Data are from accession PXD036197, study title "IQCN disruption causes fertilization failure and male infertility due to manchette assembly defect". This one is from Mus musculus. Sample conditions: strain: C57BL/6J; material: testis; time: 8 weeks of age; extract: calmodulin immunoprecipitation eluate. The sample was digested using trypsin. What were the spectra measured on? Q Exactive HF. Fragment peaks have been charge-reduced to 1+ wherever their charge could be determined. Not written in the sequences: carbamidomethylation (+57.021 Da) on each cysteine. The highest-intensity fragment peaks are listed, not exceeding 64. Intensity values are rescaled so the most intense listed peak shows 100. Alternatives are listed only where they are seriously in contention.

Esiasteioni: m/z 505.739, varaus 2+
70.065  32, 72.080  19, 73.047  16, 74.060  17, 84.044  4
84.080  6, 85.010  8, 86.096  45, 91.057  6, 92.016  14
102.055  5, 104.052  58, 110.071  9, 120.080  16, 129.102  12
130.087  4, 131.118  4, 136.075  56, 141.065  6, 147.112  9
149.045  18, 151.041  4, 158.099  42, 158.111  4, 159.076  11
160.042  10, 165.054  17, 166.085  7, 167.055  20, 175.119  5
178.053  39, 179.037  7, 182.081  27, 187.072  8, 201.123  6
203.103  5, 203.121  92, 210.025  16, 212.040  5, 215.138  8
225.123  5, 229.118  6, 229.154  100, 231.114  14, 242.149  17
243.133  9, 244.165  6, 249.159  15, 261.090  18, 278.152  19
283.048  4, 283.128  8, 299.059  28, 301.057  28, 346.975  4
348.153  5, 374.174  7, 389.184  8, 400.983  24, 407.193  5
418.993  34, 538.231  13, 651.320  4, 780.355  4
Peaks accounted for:
147.11  y1 +K
278.15  y2 +M
407.19  y3 +E
538.23  y4 +M
651.32  y5 +I
780.36  y6 +E
231.11  b2 +MV
129.10  y1-H2O
130.09  y1-NH3
389.18  y3-H2O
203.12  a2
374.17  internal EIM
72.08  V immonium
84.04  E-H2O immonium
84.08  K-NH3 immonium
86.10  L/I immonium
102.06  E immonium
104.05  M immonium
Match: MVEIMEMK
Probability correct: 0.95
Alternatives: none close
Modified residues: none
Elemental formula: C42H75N9O13S3
Backbone bonds with an ion: 6 of 7
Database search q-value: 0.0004
Species: Mus musculus
Precursor neutral mass: 1009.463 Da
Specificity: one end was not made by the enzyme
Stretches of unproven order: M1-V2